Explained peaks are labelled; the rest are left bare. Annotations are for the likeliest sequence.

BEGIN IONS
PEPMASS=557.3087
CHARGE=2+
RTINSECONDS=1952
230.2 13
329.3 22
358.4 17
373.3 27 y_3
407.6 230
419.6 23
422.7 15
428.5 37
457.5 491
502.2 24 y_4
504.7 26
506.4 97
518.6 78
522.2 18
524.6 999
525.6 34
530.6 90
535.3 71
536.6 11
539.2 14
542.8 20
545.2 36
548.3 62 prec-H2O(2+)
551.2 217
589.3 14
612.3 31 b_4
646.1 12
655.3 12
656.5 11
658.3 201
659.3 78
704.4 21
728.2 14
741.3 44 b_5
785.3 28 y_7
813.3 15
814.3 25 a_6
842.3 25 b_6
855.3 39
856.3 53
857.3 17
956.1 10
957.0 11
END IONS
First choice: [TMT6plex]-VGPEETPR
Probability: 90%
Modified residues: a TMT 6/10/11-plex tag on the N-terminus
Elemental formula: C45[13C]4H81N12[15N]O16
Monoisotopic mass: 1112.6029 Da
Matched intensity: 8%
Backbone bonds with an ion: 4 of 7
Residues the ladder does not order: G2-E4, P7-R8

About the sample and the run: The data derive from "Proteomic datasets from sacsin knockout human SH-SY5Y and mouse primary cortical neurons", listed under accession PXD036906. Source species: Mus musculus. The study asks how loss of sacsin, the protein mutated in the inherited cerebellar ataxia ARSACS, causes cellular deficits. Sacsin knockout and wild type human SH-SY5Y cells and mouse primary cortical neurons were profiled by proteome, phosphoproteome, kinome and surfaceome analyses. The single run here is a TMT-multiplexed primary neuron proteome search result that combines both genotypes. Proteins were proteolysed with trypsin. Frag. method: CID. Fragment tolerance: 0.5 m/z.